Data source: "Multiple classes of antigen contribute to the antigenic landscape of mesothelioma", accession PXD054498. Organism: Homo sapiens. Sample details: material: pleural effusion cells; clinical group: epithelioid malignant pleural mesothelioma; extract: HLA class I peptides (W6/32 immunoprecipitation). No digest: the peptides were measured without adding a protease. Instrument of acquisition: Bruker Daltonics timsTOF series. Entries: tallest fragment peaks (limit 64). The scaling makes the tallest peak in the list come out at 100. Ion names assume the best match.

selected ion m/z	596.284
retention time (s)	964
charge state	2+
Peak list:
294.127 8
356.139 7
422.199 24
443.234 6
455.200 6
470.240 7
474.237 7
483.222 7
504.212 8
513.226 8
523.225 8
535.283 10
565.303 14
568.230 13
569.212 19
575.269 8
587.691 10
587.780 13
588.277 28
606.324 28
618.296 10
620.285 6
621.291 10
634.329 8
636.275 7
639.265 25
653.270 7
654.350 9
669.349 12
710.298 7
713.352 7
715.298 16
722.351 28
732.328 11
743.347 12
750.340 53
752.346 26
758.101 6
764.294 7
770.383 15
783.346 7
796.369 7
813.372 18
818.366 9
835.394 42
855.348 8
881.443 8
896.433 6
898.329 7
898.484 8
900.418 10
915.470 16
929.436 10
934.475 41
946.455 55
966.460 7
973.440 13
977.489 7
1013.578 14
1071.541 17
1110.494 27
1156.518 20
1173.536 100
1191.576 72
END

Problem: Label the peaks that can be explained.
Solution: 422.199 y3, 535.283 y4, 606.324 y5, 835.394 y7, 934.475 y8, 770.383 b7, 898.484 b8, 818.366 y7-NH3, 568.230 b5-H2O, 569.212 b5-NH3, 639.265 b6-H2O, 752.346 b7-H2O, 881.443 b8-NH3, 587.780 p-NH3(2+), 1191.576 p

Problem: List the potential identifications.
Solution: QEVNDAIKQM[Oxidation] - confident

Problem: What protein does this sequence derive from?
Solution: Phospholipid-transporting ATPase ABCA1 (ABCA1, O95477), residues 1549 to 1558.